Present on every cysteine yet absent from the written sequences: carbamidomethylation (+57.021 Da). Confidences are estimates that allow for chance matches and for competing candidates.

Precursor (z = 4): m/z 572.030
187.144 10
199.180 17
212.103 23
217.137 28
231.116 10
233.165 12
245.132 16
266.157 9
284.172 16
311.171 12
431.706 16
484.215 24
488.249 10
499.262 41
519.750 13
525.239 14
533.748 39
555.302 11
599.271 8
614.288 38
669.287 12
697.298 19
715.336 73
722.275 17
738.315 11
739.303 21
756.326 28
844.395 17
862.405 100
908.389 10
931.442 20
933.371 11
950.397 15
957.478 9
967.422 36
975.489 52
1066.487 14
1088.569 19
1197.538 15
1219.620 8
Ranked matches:
- NGDRPESPNVMIIFTDGGTHK (prob. 0.99)
Molecular formula: C97H153N29O33S
Calculated monoisotopic mass: 2284.0906 Da
Explained intensity: 82%
Bond coverage: 10 of 20
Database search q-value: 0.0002
Observed mass: 2284.091 Da
Residues the ladder does not order: N1-S7, P8-N9, G17-T19, H20-K21
Peak annotations: int PN 212.103, int MI-CO 217.137, int VM 231.116, int MI 245.132, y2 284.172, int PNV 311.171, y8++ 431.706, b9++ 484.215, y9++ 488.249, y5 499.262, b10-NH3++ 525.239, b10++ 533.748, b11++ 599.271, y6 614.288, y7 715.336, b7-H2O 738.315, b7-NH3 739.303, b7 756.326, y8-H2O 844.395, y8 862.405, b9-NH3 950.397, y9-H2O 957.478, b9 967.422, y9 975.489, b10 1066.487, y10 1088.569, b11 1197.538, y11 1219.620

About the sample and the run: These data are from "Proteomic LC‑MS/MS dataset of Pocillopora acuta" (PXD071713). Taxonomy: Pocillopora acuta. Sample details: material: whole larvae (pool of 10); time: planula larva. Cleavage enzyme: trypsin. Spectra from Q Exactive HF, fragmentation method HCD.